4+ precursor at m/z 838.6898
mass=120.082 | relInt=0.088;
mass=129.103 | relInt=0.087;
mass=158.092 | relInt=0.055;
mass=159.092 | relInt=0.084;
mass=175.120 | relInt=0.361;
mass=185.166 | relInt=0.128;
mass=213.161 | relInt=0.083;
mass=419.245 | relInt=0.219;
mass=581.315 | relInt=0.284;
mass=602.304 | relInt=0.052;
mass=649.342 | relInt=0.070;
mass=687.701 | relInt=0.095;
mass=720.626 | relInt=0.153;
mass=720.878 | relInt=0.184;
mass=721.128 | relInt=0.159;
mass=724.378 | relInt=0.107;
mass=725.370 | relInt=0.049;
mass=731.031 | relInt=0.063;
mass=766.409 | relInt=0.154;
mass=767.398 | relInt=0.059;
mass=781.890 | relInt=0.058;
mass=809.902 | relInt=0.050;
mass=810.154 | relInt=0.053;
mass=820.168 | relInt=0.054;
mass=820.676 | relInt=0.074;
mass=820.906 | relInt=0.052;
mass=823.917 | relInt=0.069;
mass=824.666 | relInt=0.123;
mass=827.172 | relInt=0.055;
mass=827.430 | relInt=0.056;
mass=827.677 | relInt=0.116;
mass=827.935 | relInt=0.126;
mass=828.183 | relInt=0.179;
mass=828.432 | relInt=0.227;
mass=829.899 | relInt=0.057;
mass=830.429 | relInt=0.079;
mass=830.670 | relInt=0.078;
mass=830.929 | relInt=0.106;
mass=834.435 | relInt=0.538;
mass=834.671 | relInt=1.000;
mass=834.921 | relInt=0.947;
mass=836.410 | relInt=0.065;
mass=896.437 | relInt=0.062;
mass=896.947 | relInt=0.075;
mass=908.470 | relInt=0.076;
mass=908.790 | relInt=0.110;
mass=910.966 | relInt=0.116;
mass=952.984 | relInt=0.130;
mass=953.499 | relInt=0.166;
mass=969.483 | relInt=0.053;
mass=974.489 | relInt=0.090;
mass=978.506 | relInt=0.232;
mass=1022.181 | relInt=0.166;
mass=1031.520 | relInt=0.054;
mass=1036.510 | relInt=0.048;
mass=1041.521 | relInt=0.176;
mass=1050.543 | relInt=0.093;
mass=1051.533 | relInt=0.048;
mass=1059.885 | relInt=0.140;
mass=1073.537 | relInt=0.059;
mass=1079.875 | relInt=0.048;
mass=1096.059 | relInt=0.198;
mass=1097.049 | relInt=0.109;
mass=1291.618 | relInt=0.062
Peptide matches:
- VLMERNQYKERLMELQEAVRWTEMIR (prob. 0.99)
Mods: none | Theoretical neutral mass: 3350.7050 Da | Mass error: +7.5 ppm | Neutral mass: 3350.730 Da
Fragment annotation:
precursor-NH3^4: 834.435
y1: 175.120
y9^2: 581.315
b23^3: 978.506
y3: 419.245
b17^2: 1096.059
b24^3: 1022.181
y12^2: 766.409
b25^3: 1059.885
y15^2: 952.984
a2: 185.166
b14^2: 910.966
b11^2: 724.378
y13^2: 830.929
y16^3: 687.701
y7-NH3: 974.489
immonium W: 159.092
b2: 213.161
y21^3: 908.470
y14^2 M+1: 896.947
y5: 649.342
b17^3: 731.031
y14^2: 896.437
y1-NH3: 158.092
b16^2: 1031.520
b6-H2O: 725.370

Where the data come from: Organism of origin: Homo sapiens. Enzyme used for proteolysis: trypsin. Frag. method: HCD.